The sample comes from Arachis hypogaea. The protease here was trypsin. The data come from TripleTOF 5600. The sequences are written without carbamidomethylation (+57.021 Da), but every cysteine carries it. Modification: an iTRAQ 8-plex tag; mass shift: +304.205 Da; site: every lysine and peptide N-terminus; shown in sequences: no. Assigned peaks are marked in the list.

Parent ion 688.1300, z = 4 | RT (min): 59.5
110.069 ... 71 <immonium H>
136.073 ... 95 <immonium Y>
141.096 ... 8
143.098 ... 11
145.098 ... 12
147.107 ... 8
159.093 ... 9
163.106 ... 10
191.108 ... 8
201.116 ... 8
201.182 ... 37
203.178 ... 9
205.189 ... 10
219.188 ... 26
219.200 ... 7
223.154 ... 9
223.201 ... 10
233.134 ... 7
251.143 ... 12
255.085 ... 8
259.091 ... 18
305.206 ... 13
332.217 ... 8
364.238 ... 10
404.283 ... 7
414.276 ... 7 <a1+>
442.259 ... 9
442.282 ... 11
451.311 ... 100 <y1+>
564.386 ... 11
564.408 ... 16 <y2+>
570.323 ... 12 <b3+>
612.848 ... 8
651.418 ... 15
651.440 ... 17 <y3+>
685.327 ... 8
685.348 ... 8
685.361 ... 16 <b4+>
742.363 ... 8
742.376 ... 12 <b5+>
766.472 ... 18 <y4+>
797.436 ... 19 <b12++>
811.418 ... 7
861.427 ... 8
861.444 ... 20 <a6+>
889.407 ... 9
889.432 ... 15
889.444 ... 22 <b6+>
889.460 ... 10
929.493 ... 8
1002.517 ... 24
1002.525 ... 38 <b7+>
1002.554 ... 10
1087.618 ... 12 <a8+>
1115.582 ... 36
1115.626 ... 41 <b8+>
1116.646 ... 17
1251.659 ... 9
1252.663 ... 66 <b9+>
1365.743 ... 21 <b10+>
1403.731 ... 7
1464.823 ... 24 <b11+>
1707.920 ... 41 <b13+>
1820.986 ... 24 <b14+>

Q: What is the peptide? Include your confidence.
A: {"HGADGFLLHLVENLYDSIK": "99%"}

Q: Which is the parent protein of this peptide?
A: Amidase domain-containing protein (Ahy_A09g044579, A0A445BKB2), residues 429 to 447 (shared; other genes: 1).

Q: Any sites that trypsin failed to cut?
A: Count: 0.

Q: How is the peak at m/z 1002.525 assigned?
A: Peak m/z 1002.525 -> b7+: the first 7 residues (HGADGFL), charge 1+.